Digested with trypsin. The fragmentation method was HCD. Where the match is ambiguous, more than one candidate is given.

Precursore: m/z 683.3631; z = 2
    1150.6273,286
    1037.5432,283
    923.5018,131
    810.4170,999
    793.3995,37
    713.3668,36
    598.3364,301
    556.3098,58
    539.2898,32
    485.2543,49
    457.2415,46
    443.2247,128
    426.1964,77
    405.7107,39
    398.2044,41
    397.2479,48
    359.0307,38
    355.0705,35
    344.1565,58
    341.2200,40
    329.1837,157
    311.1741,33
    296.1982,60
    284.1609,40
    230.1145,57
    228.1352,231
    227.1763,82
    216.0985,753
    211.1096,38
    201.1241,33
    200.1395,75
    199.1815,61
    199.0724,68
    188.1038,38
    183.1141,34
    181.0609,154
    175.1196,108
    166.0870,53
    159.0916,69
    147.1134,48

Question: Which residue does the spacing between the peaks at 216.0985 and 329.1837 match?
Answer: Difference 113.0852, in line with leucine or isoleucine (L/I) (residue mass 113.0841).

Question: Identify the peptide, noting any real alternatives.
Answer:
#1 SQLNIPDIYFR 99%

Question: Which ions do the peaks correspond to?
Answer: 175.12 y1 | 485.25 y3 | 598.34 y4 | 713.37 y5 | 810.42 y6 | 405.71 y6^2 | 923.50 y7 | 1037.54 y8 | 1150.63 y9 | 216.10 b2 | 329.18 b3 | 443.22 b4 | 556.31 b5 | 199.07 b2-17 | 311.17 b3-18 | 426.20 b4-17 | 188.10 a2 | 200.14 internal LN-28 | 228.14 internal LN | 341.22 internal LNI

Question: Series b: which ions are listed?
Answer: b2, b3, b4 and b5.

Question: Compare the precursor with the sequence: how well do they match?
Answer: Since the calculated m/z is 683.3617, the error works out to +2.0 ppm.